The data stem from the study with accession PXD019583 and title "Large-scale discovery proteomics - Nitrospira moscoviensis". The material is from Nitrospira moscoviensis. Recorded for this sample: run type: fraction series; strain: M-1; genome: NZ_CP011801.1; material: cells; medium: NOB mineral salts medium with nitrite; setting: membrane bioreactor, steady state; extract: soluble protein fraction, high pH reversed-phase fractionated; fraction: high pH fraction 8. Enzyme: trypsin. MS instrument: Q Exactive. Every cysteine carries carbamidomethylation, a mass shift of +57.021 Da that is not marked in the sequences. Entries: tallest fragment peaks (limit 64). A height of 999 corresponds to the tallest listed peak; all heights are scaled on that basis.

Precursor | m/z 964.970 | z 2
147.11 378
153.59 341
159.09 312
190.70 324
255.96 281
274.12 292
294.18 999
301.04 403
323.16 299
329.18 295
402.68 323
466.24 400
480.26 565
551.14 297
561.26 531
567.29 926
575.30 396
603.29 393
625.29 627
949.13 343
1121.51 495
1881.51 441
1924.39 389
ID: VQTHHSMTAQQISWFK, very strong
Share of listed intensity explained: 66%; Backbone bonds with an ion: 9 of 15; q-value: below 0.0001; Protein: Aconitate hydratase A (acnA, A0A0K2G845); Location: 724-739; Measured neutral mass: 1927.925 Da; Order not shown by the fragments: V1-T3, S6-Q10
Ion assignments: {"y1": 147.11, "immonium W": 159.09, "int(SW)": 274.12, "y2": 294.18, "b3": 329.18, "b4": 466.24, "y3": 480.26, "b10 2+": 561.26, "y4": 567.29, "a5": 575.30, "b5": 603.29, "b11 2+": 625.29, "b10": 1121.51}